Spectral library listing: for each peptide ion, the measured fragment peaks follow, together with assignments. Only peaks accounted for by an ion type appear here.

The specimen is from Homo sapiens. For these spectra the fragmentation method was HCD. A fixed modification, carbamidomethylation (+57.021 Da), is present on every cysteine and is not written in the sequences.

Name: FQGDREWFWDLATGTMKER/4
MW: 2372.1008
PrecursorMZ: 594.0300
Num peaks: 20
120.081 100 imm F
159.091 32 imm W
175.118 10 y1
201.123 8 internal-DL-28
229.117 4 internal-DL
259.107 3 b2-17
276.133 7 b2
302.113 6 internal-WD
411.709 8 y7(2+)
432.257 3 y3
447.228 6 y8(2+)
503.769 4 y9(2+)
561.279 3 y10(2+)
664.344 4 y5
721.360 12 y6
822.411 17 y7
893.447 13 y8
919.401 5 b7
1006.534 4 y9
1121.563 4 y10
Certainty: 0.99

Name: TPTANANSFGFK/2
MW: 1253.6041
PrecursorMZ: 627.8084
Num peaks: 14
120.081 80 imm F
129.102 100 y1-18
130.086 47 y1-17
147.112 79 y1
171.113 95 a2
181.096 23 b2-18
199.107 71 b2
351.203 37 y3
577.284 44 y11(2+)
699.345 25 y6
770.384 36 y7
884.422 51 y8
955.462 58 y9
1056.505 45 y10
Certainty: 0.99